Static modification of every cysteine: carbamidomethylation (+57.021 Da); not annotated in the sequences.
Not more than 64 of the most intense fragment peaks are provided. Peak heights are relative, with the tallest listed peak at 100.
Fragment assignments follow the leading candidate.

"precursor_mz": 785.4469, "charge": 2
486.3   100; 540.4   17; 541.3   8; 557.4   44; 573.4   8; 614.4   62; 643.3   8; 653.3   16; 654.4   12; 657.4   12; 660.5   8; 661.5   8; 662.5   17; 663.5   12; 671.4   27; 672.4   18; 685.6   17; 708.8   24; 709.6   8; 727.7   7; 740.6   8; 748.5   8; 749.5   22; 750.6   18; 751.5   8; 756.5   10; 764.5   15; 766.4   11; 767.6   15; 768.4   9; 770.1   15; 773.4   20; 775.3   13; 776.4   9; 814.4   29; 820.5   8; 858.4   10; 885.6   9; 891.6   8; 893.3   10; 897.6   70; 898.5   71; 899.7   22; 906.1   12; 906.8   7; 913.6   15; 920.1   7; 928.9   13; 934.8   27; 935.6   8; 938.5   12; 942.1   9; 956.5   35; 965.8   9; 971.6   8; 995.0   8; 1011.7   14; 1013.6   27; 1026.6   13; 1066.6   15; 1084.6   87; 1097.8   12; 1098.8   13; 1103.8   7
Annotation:
| m/z | ion |
|---|---|
| 486.3 | y4 |
| 557.4 | y5 +A |
| 614.4 | y6 +G |
| 814.4 | y8 +EA |
| 913.6 | y9 +V |
| 1026.6 | y10 +L |
| 657.4 | b6 |
| 756.5 | b7 +V |
| 956.5 | b9 +EA |
| 1013.6 | b10 +G |
| 1084.6 | b11 +A |
| 938.5 | b9-H2O |
| 1066.6 | b11-H2O |
Rank 1: TTLEVLVEAGAPLTR
ID confidence: 99%
Modified residues: none
Formula: C69H120N18O23
Theoretical neutral mass: 1568.8774 Da
Intensity explained: 38%
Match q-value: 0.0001
Residues the ladder does not order: T1-V5, E8-A9, P12-R15

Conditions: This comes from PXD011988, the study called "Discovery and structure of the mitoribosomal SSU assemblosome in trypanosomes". Species sampled: Trypanosoma brucei brucei TREU927. Sample details: strain: TREU927; material: affinity-purified mitoribosomal small subunit assembly intermediate. The enzyme used for digestion was trypsin. Measurements were performed with LTQ Orbitrap Elite as the instrument. Expect fragment mass errors of up to 0.5 m/z.